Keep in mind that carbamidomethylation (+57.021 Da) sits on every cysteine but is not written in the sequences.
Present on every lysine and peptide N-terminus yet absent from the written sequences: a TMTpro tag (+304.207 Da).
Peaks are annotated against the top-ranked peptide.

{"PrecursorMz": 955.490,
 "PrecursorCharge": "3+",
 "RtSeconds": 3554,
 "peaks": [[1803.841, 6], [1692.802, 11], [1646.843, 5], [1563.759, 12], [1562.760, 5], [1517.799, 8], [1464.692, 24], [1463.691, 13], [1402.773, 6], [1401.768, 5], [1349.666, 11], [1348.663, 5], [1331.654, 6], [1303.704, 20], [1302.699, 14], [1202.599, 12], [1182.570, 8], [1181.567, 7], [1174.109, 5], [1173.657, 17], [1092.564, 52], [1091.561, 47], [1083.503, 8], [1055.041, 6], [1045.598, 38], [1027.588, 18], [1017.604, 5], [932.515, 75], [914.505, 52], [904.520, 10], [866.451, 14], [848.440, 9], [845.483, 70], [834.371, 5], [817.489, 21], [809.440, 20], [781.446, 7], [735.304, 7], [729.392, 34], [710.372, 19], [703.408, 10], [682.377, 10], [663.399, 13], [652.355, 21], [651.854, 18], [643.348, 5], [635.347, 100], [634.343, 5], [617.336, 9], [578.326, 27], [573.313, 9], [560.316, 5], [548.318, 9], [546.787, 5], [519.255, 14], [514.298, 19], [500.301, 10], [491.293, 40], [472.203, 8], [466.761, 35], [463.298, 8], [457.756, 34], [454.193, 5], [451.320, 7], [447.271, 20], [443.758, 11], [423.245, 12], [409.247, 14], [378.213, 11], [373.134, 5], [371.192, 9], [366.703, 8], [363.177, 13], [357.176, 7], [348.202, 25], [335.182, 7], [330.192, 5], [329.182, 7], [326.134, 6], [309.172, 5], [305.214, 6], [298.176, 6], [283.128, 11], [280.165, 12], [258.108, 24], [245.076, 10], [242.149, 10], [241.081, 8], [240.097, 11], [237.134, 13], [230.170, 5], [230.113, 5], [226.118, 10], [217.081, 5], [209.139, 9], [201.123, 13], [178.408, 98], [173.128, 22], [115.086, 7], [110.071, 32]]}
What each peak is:
635.347	b3
932.515	b6
845.483	b5
1092.564	y9 iso1
914.505	b6-H2O
1091.561	y9
491.293	b1
1045.598	b7
729.392	y6
110.071	immonium H
578.326	b2
348.202	HPL internal
258.108	QE internal
173.128	LS-CO internal
817.489	a5
1303.704	b9 iso1
447.271	PLHV internal
710.372	PQHPLH internal
1027.588	b7-H2O
1173.657	b8
1302.699	b9
519.255	y4
866.451	y7
201.123	LS internal
363.177	PQH internal
237.134	HV internal
1463.691	y12
280.165	PLS-H2O internal
1202.599	y10-NH3
240.097	QE-H2O internal
283.128	y2
245.076	DE internal
242.149	LQ internal
904.520	a6
226.118	QP internal
548.318	PLHVT internal
617.336	b3-H2O
848.440	y7-H2O
573.313	PQHPL internal
371.192	LQE internal
209.139	HV-CO internal
463.298	a1
472.203	QEVD internal
329.182	SLQ internal
357.176	QEV internal
1402.773	b10 iso1
305.214	whole tag
298.176	PLS internal
1348.663	y11
373.134	DEQ internal
217.081	DE-CO internal
230.113	QE-CO internal
1562.760	y13
1017.604	a7
1401.768	b10
560.316	b2-H2O
Top candidate: WSGPLSLQEVDEQPQHPLHVTY, 99%
Formula: C124[13C]7H195N31[15N]2O39
Calculated monoisotopic mass: 2863.4465 Da
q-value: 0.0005
Protein: Phosphatidylethanolamine-binding protein 1 (PEBP1, P30086)
Residues: 8-29
Species: Homo sapiens
Order not shown by the fragments: P4-L5, E12-Q13, P14-Q15, P17-L18, H19-V20, T21-Y22

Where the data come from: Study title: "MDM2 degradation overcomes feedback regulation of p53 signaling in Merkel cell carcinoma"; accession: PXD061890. The analysed material came from Homo sapiens. Peptides were produced with trypsin as the protease. Spectra were acquired by HCD fragmentation; the instrument was Orbitrap Fusion Lumos.